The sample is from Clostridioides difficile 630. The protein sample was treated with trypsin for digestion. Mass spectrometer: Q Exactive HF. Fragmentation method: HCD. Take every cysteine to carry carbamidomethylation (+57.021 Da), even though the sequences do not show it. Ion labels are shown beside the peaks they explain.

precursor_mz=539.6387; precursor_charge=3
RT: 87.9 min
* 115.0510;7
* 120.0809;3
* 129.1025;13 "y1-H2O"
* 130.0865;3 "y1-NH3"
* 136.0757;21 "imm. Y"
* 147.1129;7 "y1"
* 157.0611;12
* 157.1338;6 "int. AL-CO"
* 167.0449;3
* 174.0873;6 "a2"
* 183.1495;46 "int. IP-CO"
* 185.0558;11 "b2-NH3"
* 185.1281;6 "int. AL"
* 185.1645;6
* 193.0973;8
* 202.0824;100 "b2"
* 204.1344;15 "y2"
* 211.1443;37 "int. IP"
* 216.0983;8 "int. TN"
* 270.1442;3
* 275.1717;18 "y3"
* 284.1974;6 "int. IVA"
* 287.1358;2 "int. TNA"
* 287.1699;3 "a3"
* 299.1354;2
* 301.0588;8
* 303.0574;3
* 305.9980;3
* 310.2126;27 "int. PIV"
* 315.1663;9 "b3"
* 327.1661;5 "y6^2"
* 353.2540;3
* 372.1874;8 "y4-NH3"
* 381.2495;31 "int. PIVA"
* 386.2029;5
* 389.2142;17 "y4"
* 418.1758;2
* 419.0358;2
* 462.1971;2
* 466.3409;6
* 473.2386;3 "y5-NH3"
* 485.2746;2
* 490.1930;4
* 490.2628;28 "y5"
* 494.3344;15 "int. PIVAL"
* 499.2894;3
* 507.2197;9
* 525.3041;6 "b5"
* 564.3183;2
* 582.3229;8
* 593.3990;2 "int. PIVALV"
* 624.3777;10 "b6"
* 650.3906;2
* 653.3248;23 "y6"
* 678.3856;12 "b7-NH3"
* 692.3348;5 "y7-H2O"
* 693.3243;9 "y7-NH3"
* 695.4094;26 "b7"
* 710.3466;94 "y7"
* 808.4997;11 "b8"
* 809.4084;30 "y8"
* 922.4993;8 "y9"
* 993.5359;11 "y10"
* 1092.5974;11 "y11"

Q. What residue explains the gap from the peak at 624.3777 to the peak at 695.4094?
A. The gap comes to 71.0317. The residue that fits is alanine (A), residue mass 71.0371.

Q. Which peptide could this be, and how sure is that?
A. SNIPIVALVGYTNAGK
Match confidence: 0.99
Alternatives: nothing close

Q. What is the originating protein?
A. GTPase HflX (hflX, Q189Y8), residues 199 to 214.

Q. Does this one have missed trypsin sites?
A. Zero.